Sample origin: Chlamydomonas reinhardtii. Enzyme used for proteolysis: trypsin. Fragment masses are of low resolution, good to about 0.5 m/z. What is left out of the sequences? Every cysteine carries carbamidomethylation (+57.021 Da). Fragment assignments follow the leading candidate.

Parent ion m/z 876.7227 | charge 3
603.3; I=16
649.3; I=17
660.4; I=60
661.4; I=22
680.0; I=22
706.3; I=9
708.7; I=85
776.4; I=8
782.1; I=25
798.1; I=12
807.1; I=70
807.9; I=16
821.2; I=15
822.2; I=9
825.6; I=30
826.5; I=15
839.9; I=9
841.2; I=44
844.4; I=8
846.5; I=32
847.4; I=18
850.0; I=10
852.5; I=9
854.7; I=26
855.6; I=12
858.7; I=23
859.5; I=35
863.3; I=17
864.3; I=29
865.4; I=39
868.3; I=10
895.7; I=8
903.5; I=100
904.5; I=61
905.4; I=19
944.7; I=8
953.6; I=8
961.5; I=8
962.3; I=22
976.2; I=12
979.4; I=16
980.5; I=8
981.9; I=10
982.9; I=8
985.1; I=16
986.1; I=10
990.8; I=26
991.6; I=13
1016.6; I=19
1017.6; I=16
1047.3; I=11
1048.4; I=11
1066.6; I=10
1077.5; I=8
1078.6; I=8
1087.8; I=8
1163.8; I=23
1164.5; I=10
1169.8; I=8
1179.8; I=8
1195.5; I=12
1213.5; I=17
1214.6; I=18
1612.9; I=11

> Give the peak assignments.
603.3 y4, 660.4 y5 +G, 846.5 y6 +W, 903.5 y7 +G, 1016.6 y8 +I, 680.0 y11++ +PNM, 708.7 y12++ +G, 782.1 y13++ +F, 825.6 y14++ +S, 962.3 y17++ +DGT, 990.8 y18++ +G, 1047.3 y19++ +L, 649.3 b5, 706.3 b6 +G, 979.4 b9 +DGT, 1066.6 b10 +S, 1213.5 b11 +F, 1612.9 b15, 807.1 b15++, 985.1 b18++ +IGW, 1163.8 b21++ +GNW, 895.7 y16-H2O++, 961.5 b9-H2O, 1048.4 b10-H2O, 1195.5 b11-H2O, 798.1 b15-H2O++, 661.4 y5 iso1, 847.4 y6 iso1, 980.5 b9 iso1

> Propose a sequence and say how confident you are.
WSFDLGDGTSFGPNMIGWGNWQR 99%

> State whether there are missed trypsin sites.
Missed cleavages: none.

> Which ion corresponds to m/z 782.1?
m/z 782.1 is identified as y13++, representing the last 13 residues (FGPNMIGWGNWQR), charge 2+.